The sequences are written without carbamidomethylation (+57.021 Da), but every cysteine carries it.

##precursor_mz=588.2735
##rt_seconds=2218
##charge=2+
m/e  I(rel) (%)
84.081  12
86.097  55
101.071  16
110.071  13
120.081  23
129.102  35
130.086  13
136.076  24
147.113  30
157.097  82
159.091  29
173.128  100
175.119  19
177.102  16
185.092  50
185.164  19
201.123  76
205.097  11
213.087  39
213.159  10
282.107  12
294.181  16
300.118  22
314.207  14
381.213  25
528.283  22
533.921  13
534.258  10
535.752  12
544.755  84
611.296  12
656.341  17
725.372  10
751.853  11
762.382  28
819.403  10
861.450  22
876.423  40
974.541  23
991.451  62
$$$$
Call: SPDGYQFSFK
Chance of being right: 0.99
Calculated monoisotopic mass: 1174.5295 Da
Cleavages seen: 9 of 9
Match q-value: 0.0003
Protein: Uncharacterized protein (PSYICH_LOCUS332, A0A9P0CEX9)
Observed mass: 1174.532 Da
Order taken from the database: none
Ion assignments:
| m/z | ion |
|---|---|
| 84.081 | imm K-NH3 |
| 101.071 | imm Q |
| 120.081 | imm F |
| 129.102 | y1-H2O |
| 130.086 | y1-NH3 |
| 136.076 | imm Y |
| 147.113 | y1 |
| 157.097 | a2 |
| 185.092 | b2 |
| 213.087 | int(PD) |
| 282.107 | b3-H2O |
| 294.181 | y2 |
| 300.118 | b3 |
| 381.213 | y3 |
| 528.283 | y4 |
| 535.752 | y9-H2O++ |
| 544.755 | y9++ |
| 656.341 | y5 |
| 819.403 | y6 |
| 876.423 | y7 |
| 991.451 | y8 |

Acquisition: The sample material stems from Psylliodes chrysocephalus. The study asks whether the microRNA pathway regulates obligatory summer dormancy (aestivation) in the cabbage stem flea beetle. Female adults fed dsRNA against Dicer-1 and Drosha, or control dsRNA against GFP, were sampled before aestivation (5 days) and during aestivation (15 days), with controls also at 30 days. Whole-body proteomes were compared by label-free quantification. Sample conditions: material: whole body, adult females (pool of 4). Enzyme used for proteolysis: trypsin. Spectra were acquired by HCD fragmentation; the instrument was Q Exactive.